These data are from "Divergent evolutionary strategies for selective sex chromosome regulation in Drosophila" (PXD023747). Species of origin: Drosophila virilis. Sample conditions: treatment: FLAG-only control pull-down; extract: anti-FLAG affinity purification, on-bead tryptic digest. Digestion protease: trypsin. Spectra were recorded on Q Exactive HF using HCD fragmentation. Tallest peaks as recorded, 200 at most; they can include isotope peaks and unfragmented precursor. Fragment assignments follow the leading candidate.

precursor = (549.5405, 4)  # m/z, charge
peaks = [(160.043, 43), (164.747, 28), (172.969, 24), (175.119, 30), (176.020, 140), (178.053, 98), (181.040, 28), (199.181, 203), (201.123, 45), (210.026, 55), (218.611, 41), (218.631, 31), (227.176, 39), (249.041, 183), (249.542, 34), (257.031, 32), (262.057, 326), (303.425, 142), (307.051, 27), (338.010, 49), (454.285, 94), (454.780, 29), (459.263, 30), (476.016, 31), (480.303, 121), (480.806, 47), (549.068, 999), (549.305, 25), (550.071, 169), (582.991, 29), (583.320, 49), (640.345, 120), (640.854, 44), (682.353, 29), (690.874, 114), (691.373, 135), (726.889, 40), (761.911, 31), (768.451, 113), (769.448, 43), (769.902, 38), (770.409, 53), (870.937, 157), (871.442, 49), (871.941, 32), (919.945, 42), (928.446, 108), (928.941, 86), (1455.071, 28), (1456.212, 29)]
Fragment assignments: 175.12 [y1 +R] | 454.29 [y7²⁺] | 583.32 [y9²⁺ +EE] | 640.35 [y10²⁺ +N] | 690.87 [y11²⁺ +T] | 769.90 [y13²⁺ +SA] | 870.94 [y15²⁺ +SD] | 928.45 [y16²⁺ +D] | 227.18 [b2 +LL] | 682.35 [y11-NH3²⁺] | 919.95 [y16-NH3²⁺] | 199.18 [a2] | 691.37 [y11²⁺ isotope] | 770.41 [y13²⁺ isotope] | 871.44 [y15²⁺ isotope] | 871.94 [y15²⁺ 2nd isotope] | 928.94 [y16²⁺ isotope]
Rank 1: LLIDSDSATNEEPTHKLRR
P(correct): 99%
Could also be: none close
Modified residues: none
Precursor error: -0.6 ppm
Intensity explained: 31%
Bonds covered: 9 of 18
Protein: DNA helicase (Dvir\GJ10883, B4M466)
Location: 217-235
Taxon: Drosophila virilis